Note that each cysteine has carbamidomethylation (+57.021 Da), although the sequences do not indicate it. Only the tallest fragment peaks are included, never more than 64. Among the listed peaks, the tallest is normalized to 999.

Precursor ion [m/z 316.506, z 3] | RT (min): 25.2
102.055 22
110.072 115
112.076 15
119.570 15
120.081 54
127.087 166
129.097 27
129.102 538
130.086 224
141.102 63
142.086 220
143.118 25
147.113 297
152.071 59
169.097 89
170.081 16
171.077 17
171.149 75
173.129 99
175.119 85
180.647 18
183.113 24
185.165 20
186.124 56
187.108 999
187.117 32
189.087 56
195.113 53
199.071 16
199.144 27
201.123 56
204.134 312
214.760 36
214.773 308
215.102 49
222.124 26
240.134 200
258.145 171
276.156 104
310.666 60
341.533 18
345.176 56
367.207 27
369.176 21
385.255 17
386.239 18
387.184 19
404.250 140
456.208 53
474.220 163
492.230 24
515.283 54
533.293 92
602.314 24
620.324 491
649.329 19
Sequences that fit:
#1 DVLSEKEK 99%
Modified residues: none; Calculated mass: 946.4971 Da; Backbone bonds with an ion: 6 of 7; Protein: Regulation of nuclear pre-mRNA domain-containing protein 1B (RPRD1B, Q9NQG5); Location: 267-274; Organism: Homo sapiens; Measured neutral mass: 946.496 Da
Peaks accounted for: 102.055 [immonium E], 129.102 [y1-H2O], 130.086 [y1-NH3], 147.113 [y1], 173.129 [internal LS-CO], 183.113 [internal LS-H2O], 187.108 [a2], 201.123 [internal LS], 215.102 [b2], 258.145 [y2-H2O], 276.156 [y2], 310.666 [y5²⁺], 345.176 [internal SEK], 367.207 [y6²⁺], 369.176 [internal EKE-H2O], 386.239 [y3-H2O], 387.184 [internal EKE], 404.250 [y3], 474.220 [internal SEKE], 515.283 [y4-H2O], 533.293 [y4], 602.314 [y5-H2O], 620.324 [y5]

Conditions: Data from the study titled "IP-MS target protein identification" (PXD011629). The proteins had been digested by trypsin. Fragmentation technique: HCD.